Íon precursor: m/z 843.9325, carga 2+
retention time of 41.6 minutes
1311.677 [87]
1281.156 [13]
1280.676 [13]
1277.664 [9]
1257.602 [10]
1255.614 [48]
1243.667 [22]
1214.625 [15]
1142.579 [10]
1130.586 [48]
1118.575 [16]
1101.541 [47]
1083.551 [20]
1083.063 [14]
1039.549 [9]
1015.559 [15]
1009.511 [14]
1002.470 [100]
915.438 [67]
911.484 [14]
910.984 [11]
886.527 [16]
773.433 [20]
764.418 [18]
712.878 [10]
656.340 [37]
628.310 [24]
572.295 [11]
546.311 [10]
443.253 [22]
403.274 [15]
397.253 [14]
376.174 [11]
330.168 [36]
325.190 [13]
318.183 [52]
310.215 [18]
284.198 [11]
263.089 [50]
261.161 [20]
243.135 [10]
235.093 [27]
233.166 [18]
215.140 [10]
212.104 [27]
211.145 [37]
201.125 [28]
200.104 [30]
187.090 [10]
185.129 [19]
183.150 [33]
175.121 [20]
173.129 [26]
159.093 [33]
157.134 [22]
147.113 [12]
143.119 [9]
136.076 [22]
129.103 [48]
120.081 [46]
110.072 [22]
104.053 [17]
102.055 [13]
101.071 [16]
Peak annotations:
immonium Q	101.071
immonium E	102.055
immonium M	104.053
immonium W	159.093
y1	175.121
a2	235.093
b2	263.089
internal PLV	310.215
b3	376.174
y11²⁺	656.340
y12²⁺	712.878
y7	915.438
y8	1002.470
y9	1101.541
y10	1214.625
y11	1311.677
Leading candidate: MMLPLVSPWEEAQR - fairly confident
Modifications: none
Elemental formula: C75H119N19O21S2
Explained intensity: 36%
Cleavages seen: 7 of 13
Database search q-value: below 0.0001
Protein: Glycoside hydrolase family 57 N-terminal domain-containing protein (DVU_2472, Q728Y0)
Species: Nitratidesulfovibrio vulgaris
Order not fixed by the main ion series: P8-Q13

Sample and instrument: The study's record names Nitratidesulfovibrio vulgaris str. Hildenborough and Methanococcus maripaludis S2. Experimental condition: material: whole cells; medium: CCMA medium, anaerobic, 37 °C; time: stationary phase. The digestion used trypsin. The mass spectrometer used was Orbitrap Exploris 480, with HCD as the fragmentation method.